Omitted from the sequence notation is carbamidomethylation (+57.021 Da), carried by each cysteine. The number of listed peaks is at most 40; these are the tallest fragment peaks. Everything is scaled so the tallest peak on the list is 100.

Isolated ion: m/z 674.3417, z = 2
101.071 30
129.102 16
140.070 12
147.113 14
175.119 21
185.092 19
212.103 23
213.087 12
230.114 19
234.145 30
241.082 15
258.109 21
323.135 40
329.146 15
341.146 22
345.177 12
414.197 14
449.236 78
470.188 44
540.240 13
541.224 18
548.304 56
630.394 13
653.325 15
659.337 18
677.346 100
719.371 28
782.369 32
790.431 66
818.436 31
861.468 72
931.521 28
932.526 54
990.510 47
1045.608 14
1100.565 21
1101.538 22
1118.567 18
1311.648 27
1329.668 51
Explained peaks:
147.113: y(1) +K
234.145: y(2) +S
449.236: y(4) +SQ
548.304: y(5) +V
677.346: y(6) +E
790.431: y(7) +I
861.468: y(8) +A
990.510: y(9) +E
1118.567: y(10) +Q
230.114: b(2) +QT
129.102: y(1)-H2O
345.177: y(3)-NH3
659.337: y(6)-H2O
1100.565: y(10)-H2O
1101.538: y(10)-NH3
212.103: b(2)-H2O
213.087: b(2)-NH3
341.146: b(3)-NH3
470.188: b(4)-NH3
540.240: b(5)-H2O
541.224: b(5)-NH3
653.325: b(6)-H2O
782.369: b(7)-H2O
101.071: a(1)
258.109: int. QE
329.146: int. QEA
Proposed sequence: QTQEAIEVSQSK
Match confidence: secure
Competing matches: none close
Formula: C55H94N16O23
Intensity explained: 70%
Backbone bonds with an ion: 9 of 11
Stretches of unproven order: Q1-T2, S9-Q10

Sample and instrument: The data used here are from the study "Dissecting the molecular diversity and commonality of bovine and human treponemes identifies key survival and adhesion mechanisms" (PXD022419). The digesting enzyme was trypsin. Recorded on Q Exactive.